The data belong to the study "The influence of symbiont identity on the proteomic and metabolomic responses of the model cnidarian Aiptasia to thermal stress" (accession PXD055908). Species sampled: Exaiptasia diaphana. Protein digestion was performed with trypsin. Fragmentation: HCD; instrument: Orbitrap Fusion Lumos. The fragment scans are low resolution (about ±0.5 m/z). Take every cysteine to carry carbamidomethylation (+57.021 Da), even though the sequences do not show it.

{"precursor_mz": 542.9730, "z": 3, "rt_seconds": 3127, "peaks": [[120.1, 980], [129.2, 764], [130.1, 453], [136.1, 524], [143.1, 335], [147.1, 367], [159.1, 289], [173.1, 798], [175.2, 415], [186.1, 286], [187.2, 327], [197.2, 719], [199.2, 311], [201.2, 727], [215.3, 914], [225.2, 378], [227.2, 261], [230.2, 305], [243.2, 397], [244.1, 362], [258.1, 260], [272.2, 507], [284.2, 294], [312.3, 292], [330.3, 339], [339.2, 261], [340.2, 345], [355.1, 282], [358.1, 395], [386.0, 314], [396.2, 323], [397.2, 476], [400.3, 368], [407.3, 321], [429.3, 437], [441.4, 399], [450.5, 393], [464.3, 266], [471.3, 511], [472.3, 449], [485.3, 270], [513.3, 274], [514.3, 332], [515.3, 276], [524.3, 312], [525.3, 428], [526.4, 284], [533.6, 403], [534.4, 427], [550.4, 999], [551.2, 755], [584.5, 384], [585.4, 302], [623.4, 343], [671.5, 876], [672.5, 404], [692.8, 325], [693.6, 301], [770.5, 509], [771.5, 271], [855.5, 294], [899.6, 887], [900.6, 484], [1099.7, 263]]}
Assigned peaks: 175.2 -> y1+, 272.2 -> y2+, 400.3 -> y3+, 471.3 -> y4+, 584.5 -> y5+, 671.5 -> y6+, 770.5 -> y7+, 386.0 -> y7++, 899.6 -> y8+, 450.5 -> y8++, 1099.7 -> y10+, 550.4 -> y10++, 692.8 -> y13++, 243.2 -> b2+, 358.1 -> b3+, 429.3 -> b8++, 225.2 -> b2-H2O+, 340.2 -> b3-H2O+, 397.2 -> b4-H2O+, 513.3 -> b10-H2O++, 330.3 -> a3+, 672.5 -> y6+ 13C, 771.5 -> y7+ 13C, 900.6 -> y8+ 13C
ID: ELDGISIEVSLAKPR
Estimated confidence: 99%
Alternative assignments: none close
Error: -1.0 ppm
Intensity explained: 40%
Bonds covered: 11 of 14
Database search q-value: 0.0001
Protein: RRM domain-containing protein (A0A913Y457)
Residues: 387-401
Observed mass: 1625.897 Da